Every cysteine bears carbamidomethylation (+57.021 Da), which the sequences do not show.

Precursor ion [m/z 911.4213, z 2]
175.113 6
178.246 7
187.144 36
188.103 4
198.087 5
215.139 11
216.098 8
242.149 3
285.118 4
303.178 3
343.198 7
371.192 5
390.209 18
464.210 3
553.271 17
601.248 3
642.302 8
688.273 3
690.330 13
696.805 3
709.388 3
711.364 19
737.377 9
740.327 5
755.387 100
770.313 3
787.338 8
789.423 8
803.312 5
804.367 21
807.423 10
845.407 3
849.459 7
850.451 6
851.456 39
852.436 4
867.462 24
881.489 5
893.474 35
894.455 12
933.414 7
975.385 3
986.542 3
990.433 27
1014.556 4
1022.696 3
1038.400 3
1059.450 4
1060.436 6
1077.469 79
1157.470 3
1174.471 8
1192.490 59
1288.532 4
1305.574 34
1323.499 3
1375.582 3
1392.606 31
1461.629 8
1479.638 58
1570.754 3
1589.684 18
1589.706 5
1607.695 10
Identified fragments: 303.178 (y2), 390.209 (y3), 553.271 (y4), 690.330 (y5), 804.367 (y6), 933.414 (y7), 990.433 (y8), 1077.469 (y9), 1192.490 (y10), 1305.574 (y11), 1392.606 (y12), 696.805 (y12 2+), 1479.638 (y13), 740.327 (y13 2+), 1607.695 (y14), 215.139 (b2), 343.198 (b3), 787.338 (y6-NH3), 1059.450 (y9-H2O), 1060.436 (y9-NH3), 1174.471 (y10-H2O), 1288.532 (y11-NH3), 1375.582 (y12-NH3), 1461.629 (y13-H2O), 1589.684 (y14-H2O), 187.144 (a2), 188.103 (int QS-CO), 198.087 (int QS-H2O), 216.098 (int QS), 242.149 (int LQ)
Possible identities:
#1 TLQSSLDSGENHYSQR: 0.99
Molecular formula: C74H116N24O30; Theoretical neutral mass: 1820.8289 Da; Mass error: -0.5 ppm; Matched intensity: 59%; Bond coverage: 13 of 15; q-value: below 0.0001; Source protein: Cilia- and flagella-associated protein 58 central coiled coil domain-containing protein (g.34947, A0A1B6ES40); Order not fixed by the main ion series: T1-L2, Q15-R16

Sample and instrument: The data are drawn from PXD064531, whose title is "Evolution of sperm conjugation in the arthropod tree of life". Sample conditions: organism: Cuerna striata; material: spermatostyles (pooled from several males); extract: SDS-PAGE gel slice, in-gel tryptic digest; fraction: gel slice 2. Digested with trypsin. Data acquired on Orbitrap Fusion Lumos.